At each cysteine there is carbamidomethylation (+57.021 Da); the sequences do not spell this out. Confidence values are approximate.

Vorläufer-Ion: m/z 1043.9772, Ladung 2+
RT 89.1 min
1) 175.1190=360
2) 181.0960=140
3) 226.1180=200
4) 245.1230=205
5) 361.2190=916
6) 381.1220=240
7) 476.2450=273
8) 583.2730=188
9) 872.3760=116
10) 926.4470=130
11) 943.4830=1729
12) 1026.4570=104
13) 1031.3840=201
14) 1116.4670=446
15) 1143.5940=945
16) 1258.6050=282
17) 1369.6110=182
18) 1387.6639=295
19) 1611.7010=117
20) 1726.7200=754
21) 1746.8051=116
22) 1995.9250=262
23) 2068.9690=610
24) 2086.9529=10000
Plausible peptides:
1) YCGYREDSIPQLEDVSR | very strong
Modifications: only the fixed ones
Theoretical neutral mass: 2085.9426 Da
Precursor error: -1.3 ppm
Cleavages seen: 9 of 16
Source protein: Tyrosine 3-monooxygenase (Th, P04177)
Organism: Rattus norvegicus
Observed mass: 2085.940 Da
Residues the ladder does not order: Y1-G3, Y4-R5, P10-E13, V15-S16
Peak annotations: p = 2086.9529, y8 = 943.4830, y10 = 1143.5940, y3 = 361.2190, b14 = 1726.7200, y1 = 175.1190, y12 = 1387.6639, y11 = 1258.6050, y4 = 476.2450, b3 = 381.1220, y2-NH3 = 245.1230, b8 = 1031.3840, int PQLED = 583.2730, y8-NH3 = 926.4470, b13 = 1611.7010, y15-NH3 = 1746.8051

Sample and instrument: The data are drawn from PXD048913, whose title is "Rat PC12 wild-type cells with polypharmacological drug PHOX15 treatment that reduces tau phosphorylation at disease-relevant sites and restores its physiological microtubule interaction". Species of origin: Rattus norvegicus. The protease used was trypsin. The instrument used was Q Exactive.